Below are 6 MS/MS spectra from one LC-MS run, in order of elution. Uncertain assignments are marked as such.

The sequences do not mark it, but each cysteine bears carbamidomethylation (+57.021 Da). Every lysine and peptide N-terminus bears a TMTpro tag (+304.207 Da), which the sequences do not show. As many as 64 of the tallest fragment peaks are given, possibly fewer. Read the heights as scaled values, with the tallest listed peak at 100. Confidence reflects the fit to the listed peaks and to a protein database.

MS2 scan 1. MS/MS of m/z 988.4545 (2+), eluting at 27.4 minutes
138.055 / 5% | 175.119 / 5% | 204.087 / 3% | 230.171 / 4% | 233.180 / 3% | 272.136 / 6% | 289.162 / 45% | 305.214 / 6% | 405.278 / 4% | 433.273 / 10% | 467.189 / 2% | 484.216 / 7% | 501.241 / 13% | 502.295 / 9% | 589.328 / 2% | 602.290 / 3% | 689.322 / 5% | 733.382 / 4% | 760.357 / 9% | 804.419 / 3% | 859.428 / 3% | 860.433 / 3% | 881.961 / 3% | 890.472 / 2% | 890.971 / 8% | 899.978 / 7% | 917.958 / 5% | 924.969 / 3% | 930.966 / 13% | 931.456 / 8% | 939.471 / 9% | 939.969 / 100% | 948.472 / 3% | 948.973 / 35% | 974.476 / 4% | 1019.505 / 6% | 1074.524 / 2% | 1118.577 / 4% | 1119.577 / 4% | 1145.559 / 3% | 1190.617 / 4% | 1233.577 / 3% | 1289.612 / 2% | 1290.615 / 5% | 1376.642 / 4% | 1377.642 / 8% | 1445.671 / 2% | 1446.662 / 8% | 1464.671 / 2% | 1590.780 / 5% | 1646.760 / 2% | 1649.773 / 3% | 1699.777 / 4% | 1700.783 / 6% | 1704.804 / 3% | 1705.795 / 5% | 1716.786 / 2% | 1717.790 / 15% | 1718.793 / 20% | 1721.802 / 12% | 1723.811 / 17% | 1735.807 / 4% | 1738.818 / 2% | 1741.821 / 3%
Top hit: QS(+79.97)SGSATNVASTPDNR (95%)
Cleavages seen: 12 of 15
Source protein: CLIP-associating protein 1 (CLASP1, Q7Z460)
Peak labels: 175.119 -> y(1); 289.162 -> y(2); 501.241 -> y(4); 602.290 -> y(5); 689.322 -> y(6); 760.357 -> y(7); 859.428 -> y(8); 1074.524 -> y(10); 1145.559 -> y(11); 1289.612 -> y(13); 1376.642 -> y(14); 433.273 -> b(1); 272.136 -> y(2)-NH3; 484.216 -> y(4)-NH3; 1445.671 -> y(15)-H3PO4; 502.295 -> b(2)-H3PO4; 589.328 -> b(3)-H3PO4; 733.382 -> b(5)-H3PO4; 804.419 -> b(6)-H3PO4; 1019.505 -> b(8)-H3PO4; 1118.577 -> b(9)-H3PO4; 405.278 -> a(1); 939.471 -> precursor-H3PO4++; 305.214 -> intact tag; 860.433 -> y(8) M+1; 1119.577 -> b(9)-H3PO4 M+1

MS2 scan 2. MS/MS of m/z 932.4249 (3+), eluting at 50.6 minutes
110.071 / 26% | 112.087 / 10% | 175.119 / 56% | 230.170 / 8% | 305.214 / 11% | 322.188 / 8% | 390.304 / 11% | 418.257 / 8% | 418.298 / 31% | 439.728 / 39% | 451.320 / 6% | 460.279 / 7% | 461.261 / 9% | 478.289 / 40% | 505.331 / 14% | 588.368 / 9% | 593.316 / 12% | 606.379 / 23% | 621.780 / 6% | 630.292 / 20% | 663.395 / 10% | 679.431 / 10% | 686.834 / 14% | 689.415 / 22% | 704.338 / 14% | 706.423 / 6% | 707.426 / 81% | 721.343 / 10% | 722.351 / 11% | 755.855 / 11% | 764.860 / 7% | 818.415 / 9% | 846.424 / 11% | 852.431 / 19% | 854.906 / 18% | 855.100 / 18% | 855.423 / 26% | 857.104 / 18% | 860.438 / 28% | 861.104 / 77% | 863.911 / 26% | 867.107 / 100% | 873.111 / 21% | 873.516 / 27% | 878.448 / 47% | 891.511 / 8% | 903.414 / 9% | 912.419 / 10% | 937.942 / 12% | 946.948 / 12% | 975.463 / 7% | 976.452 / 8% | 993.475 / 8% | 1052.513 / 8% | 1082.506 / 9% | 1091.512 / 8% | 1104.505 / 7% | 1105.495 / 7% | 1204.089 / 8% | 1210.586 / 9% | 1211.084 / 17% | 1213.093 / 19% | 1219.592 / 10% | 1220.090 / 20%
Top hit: LSTTPS(+79.97)PTSS(+79.97)LHEDGVEDFRR (75%); else LSTTPSPT(+79.97)SS(+79.97)LHEDGVEDFRR (10%); else LSTTPS(+79.97)PTS(+79.97)SLHEDGVEDFRR (10%)
Source protein: TOX high mobility group box family member 4 (TOX4, O94842)
Peak labels (best match): 175.119 -> y(1); 478.289 -> y(3); 593.316 -> y(4); 878.448 -> y(7); 439.728 -> y(7)++; 993.475 -> y(8); 630.292 -> y(10)++; 686.834 -> y(11)++; 418.298 -> b(1); 505.331 -> b(2); 606.379 -> b(3); 707.426 -> b(4); 460.279 -> y(3)-H2O; 461.261 -> y(3)-NH3; 860.438 -> y(7)-H2O; 975.463 -> y(8)-H2O; 976.452 -> y(8)-NH3; 1104.505 -> y(9)-H2O; 1105.495 -> y(9)-NH3; 621.780 -> y(10)-NH3++; 721.343 -> y(12)-H3PO4++; 764.860 -> y(13)-H3PO4++; 863.911 -> y(15)-H3PO4++; 588.368 -> b(3)-H2O; 689.415 -> b(4)-H2O; 390.304 -> a(1); 679.431 -> a(4); 110.071 -> imm(H); 112.087 -> imm(R-NH3); 305.214 -> intact tag

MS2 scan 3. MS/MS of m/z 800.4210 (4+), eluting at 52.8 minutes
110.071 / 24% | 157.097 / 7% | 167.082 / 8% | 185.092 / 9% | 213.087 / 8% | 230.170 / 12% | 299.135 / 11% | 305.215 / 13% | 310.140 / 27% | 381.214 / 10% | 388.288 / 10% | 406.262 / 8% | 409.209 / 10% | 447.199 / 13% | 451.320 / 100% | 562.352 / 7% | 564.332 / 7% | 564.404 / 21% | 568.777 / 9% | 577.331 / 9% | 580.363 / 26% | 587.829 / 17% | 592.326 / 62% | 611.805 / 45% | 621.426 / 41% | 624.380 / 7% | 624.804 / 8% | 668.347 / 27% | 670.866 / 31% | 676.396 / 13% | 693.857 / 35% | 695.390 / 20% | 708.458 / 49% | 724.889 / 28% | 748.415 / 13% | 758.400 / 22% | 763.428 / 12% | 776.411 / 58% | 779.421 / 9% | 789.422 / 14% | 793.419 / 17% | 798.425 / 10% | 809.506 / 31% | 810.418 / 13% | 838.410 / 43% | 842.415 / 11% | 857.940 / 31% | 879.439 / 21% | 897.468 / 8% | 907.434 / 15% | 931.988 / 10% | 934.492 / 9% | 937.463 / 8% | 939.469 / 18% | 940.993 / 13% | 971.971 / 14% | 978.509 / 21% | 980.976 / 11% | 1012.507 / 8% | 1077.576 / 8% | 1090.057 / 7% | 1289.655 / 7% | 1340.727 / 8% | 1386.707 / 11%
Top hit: NTGVSPASRPS(+79.97)PGTPTSPSNLTSGLK (85%)
Cleavages seen: 9 of 25
Source protein: Regulation of nuclear pre-mRNA domain-containing protein 2 (RPRD2, Q5VT52)
Peak labels: 451.320 -> y(1); 564.404 -> y(2); 621.426 -> y(3); 708.458 -> y(4); 809.506 -> y(5); 577.331 -> b(3); 676.396 -> b(4); 763.428 -> b(5); 587.829 -> b(9)++; 1340.727 -> b(11)-H3PO4; 670.866 -> b(11)-H3PO4++; 798.425 -> b(14)-H3PO4++; 838.410 -> b(14)-H2O++; 937.463 -> b(16)-H2O++; 940.993 -> b(17)-H3PO4++; 980.976 -> b(17)-H2O++; 1090.057 -> b(20)-H3PO4++; 299.135 -> PSN internal; 305.215 -> intact tag

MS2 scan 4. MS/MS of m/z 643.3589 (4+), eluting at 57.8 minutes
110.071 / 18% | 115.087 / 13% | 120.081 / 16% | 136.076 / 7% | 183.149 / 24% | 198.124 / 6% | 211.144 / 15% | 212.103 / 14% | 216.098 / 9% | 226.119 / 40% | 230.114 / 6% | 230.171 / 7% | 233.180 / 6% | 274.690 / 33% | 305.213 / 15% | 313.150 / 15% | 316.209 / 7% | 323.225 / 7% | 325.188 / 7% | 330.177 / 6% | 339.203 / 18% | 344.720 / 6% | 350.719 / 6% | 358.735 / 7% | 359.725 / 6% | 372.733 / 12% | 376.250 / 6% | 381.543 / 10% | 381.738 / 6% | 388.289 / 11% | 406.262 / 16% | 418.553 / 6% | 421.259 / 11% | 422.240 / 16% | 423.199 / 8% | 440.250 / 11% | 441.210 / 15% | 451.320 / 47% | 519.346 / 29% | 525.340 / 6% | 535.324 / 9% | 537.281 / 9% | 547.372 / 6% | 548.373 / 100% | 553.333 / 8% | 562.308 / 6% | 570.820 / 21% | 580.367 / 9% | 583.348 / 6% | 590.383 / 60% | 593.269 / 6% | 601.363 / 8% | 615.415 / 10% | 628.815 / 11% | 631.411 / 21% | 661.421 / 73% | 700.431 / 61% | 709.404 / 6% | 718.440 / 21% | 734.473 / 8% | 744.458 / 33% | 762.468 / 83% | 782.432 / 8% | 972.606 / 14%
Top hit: TIAATPIQTLPQSQST(+79.97)PK (98%)
Cleavages seen: 9 of 17
Source protein: POU domain, class 2, transcription factor 1 (POU2F1, P14859)
Peak labels: 451.320 -> y(1); 548.373 -> y(2); 274.690 -> y(2)++; 628.815 -> y(8)++; 406.262 -> b(1); 519.346 -> b(2); 590.383 -> b(3); 661.421 -> b(4); 762.468 -> b(5); 972.606 -> b(7); 631.411 -> y(3)-H3PO4; 316.209 -> y(3)-H3PO4++; 718.440 -> y(4)-H3PO4; 359.725 -> y(4)-H3PO4++; 744.458 -> b(5)-H2O; 734.473 -> a(5); 183.149 -> PI-CO internal; 198.124 -> PQ-CO internal; 211.144 -> PI internal; 212.103 -> QT-H2O internal; 216.098 -> QS internal; 226.119 -> PQ internal; 230.114 -> QT internal; 313.150 -> PQS internal; 339.203 -> PIQ internal; 440.250 -> TPIQ internal; 441.210 -> PQSQ internal; 553.333 -> PIQTL internal; 305.213 -> intact tag

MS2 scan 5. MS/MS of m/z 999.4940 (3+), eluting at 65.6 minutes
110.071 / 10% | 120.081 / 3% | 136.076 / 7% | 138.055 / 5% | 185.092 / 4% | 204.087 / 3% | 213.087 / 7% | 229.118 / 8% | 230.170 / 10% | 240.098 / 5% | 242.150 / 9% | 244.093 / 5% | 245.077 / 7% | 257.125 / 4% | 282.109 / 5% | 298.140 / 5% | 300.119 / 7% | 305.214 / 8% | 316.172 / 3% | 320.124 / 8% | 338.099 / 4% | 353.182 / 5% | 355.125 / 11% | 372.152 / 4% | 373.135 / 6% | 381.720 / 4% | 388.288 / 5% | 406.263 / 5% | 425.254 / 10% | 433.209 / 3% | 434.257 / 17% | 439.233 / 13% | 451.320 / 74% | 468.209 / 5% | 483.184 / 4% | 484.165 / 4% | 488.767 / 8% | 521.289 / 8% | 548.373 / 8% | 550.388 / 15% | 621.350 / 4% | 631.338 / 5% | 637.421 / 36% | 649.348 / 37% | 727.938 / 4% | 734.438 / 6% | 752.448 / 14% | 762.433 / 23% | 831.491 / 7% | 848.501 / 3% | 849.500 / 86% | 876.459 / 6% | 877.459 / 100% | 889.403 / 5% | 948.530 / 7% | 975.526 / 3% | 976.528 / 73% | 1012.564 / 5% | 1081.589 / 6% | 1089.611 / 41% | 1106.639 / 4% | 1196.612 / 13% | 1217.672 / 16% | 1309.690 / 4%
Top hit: ESQIDVLQQDELDS(+79.97)YPDSVK (99%)
Cleavages seen: 14 of 19
Source protein: Nectin-3 (NECTIN3, Q9NQS3)
Peak labels: 451.320 -> y(1); 550.388 -> y(2); 637.421 -> y(3); 752.448 -> y(4); 849.500 -> y(5); 425.254 -> y(5)++; 1012.564 -> y(6); 434.257 -> b(1); 521.289 -> b(2); 649.348 -> b(3); 762.433 -> b(4); 877.459 -> b(5); 976.528 -> b(6); 1089.611 -> b(7); 1217.672 -> b(8); 734.438 -> y(4)-H2O; 831.491 -> y(5)-H2O; 1081.589 -> y(7)-H3PO4; 1196.612 -> y(8)-H3PO4; 1309.690 -> y(9)-H3PO4; 631.338 -> b(3)-H2O; 406.263 -> a(1); 621.350 -> a(3); 948.530 -> a(6); 185.092 -> PD-CO internal; 213.087 -> PD internal; 229.118 -> ID internal; 242.150 -> QI internal; 244.093 -> QD internal; 245.077 -> DE internal; 257.125 -> QQ internal; 282.109 -> PDS-H2O internal; 300.119 -> PDS internal; 355.125 -> QDE-H2O internal; 372.152 -> QQD internal; 373.135 -> QDE internal; 136.076 -> imm(Y); 305.214 -> intact tag

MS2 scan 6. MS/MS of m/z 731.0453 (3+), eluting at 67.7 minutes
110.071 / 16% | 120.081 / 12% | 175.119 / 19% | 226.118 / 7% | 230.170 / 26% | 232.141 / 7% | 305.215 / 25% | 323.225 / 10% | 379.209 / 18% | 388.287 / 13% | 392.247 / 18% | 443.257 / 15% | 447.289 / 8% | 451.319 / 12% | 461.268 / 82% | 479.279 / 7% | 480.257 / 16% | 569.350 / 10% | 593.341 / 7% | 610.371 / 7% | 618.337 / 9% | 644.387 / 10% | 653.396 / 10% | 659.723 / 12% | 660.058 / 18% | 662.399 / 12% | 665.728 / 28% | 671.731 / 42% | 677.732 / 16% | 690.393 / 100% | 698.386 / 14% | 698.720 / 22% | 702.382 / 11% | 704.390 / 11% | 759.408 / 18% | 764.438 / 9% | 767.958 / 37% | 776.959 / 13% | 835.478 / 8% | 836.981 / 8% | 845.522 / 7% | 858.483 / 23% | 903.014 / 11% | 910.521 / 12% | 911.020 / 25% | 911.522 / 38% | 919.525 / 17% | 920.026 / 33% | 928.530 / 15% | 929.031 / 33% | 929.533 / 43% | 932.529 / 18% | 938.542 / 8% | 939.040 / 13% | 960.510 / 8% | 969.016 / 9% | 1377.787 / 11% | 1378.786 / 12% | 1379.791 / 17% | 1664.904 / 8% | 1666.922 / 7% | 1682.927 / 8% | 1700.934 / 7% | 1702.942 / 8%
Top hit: SS(+79.97)PFKVS(+79.97)PLTFGR (99%)
Cleavages seen: 8 of 12
Source protein: Caveolae-associated protein 2 (CAVIN2, O95810)
Peak labels: 175.119 -> y(1); 232.141 -> y(2); 379.209 -> y(3); 480.257 -> y(4); 593.341 -> y(5); 690.393 -> y(6); 392.247 -> b(1); 618.337 -> b(5)++; 759.408 -> y(7)-H3PO4; 858.483 -> y(8)-H3PO4; 767.958 -> y(11)-H3PO4++; 461.268 -> b(2)-H3PO4; 569.350 -> b(5)-H3PO4++; 702.382 -> b(7)-H3PO4++; 698.386 -> precursor-H3PO4+++; 120.081 -> imm(F); 305.215 -> intact tag; 698.720 -> precursor-H3PO4+++ M+1

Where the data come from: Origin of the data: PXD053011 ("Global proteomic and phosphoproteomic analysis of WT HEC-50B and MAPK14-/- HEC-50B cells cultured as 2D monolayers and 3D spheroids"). This sample is of Homo sapiens origin. Conditions of this sample: strain: HEC-50B; material: cells; time: 12 days culture; extract: phosphopeptides (Fe-NTA enrichment); mixed conditions: wild type and MAPK14 knockout, 2D monolayer and 3D spheroid; fraction: 4. Proteins were proteolysed with trypsin. Fragment spectra were generated by HCD and measured on Orbitrap Exploris 480.